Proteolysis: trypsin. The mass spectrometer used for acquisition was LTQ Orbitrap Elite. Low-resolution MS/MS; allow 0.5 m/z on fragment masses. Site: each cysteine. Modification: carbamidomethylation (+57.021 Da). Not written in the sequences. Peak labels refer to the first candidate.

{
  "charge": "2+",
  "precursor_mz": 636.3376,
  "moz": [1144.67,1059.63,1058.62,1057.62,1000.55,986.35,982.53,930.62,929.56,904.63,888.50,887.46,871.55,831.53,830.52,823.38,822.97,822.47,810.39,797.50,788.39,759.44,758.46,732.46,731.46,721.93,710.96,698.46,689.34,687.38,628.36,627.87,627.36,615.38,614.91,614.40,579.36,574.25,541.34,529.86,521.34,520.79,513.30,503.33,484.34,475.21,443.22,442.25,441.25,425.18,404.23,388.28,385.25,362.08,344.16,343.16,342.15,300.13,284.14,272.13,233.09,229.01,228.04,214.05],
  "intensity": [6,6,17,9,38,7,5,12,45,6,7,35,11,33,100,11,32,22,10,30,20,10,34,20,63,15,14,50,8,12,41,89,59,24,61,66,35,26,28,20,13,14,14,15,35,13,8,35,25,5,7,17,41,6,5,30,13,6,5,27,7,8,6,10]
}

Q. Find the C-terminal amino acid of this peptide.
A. Arginine, R.

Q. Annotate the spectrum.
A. b2-H2O+ = 229.01; y2+ = 272.13; b3+ = 362.08; y3+ = 385.25; b4+ = 475.21; y4+ = 484.34; y9++ = 513.30; b5+ = 574.25; precursor-H2O++ = 627.36; b6+ = 689.34; y6+ = 698.46; b7+ = 788.39; y7+ = 797.50; b8+ = 887.46; b8+ M+1 = 888.50; b9-H2O+ = 982.53; b9+ = 1000.55

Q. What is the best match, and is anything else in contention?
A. MDDLVDVVIPR (high, 99%)

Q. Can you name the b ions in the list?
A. b3, b4, b5, b6, b7, b8 and b9.

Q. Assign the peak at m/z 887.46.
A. Ion b8+ is the peak at m/z 887.46: the first 8 residues (MDDLVDVV), charge 1+.